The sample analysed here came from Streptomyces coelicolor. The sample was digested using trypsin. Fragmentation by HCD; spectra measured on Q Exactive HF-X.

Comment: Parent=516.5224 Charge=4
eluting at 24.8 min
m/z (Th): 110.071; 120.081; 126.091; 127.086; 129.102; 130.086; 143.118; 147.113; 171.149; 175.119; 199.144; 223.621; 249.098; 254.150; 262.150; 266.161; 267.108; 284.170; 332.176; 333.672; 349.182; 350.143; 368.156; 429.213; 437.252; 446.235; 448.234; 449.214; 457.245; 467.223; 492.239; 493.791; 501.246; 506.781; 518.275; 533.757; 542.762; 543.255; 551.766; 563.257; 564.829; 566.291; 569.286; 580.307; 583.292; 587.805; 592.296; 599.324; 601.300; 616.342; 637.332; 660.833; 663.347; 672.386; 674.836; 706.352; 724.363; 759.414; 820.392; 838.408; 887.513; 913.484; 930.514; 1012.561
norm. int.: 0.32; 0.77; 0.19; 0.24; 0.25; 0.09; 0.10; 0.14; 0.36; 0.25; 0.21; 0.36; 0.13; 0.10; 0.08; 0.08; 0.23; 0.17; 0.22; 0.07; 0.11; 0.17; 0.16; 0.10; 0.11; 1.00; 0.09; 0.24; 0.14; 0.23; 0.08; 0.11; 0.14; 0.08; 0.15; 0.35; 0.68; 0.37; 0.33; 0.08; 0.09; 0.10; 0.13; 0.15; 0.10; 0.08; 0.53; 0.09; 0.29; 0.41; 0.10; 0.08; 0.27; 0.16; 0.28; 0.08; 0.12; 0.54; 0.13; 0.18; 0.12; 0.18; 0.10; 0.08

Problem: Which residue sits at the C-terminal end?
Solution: Arginine, i.e. R.

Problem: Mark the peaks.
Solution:
ion	m/z
y1	175.119
y2	262.150
y3	349.182
y4	446.235
y4++	223.621
y6	616.342
b2	267.108
b9++	501.246
b10++	551.766
b11++	601.300
b12++	674.836
b13++	724.363
y4-NH3	429.213
b2-H2O	249.098
b9-H2O++	492.239
b10-H2O++	542.762
b10-NH3++	543.255
b11-H2O++	592.296
int(VV-CO)	171.149
int(VV)	199.144
H immonium	110.071
F immonium	120.081
K(ac)-NH3 immonium	126.091
K(ac) immonium	143.118

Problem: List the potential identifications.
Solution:
* EHADK[Acetyl]HGLATVFVVAPSSR	99%

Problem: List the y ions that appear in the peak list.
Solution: y1, y2, y3, y4 and y6.

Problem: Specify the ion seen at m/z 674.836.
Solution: The peak at m/z 674.836 comes from b12++, that is, the first 12 residues (EHADKHGLATVF), charge 2+.

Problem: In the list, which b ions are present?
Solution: b2, b9, b10, b11, b12 and b13.

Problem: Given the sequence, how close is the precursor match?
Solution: Compared with the calculated m/z (516.5222), the error amounts to +0.4 ppm.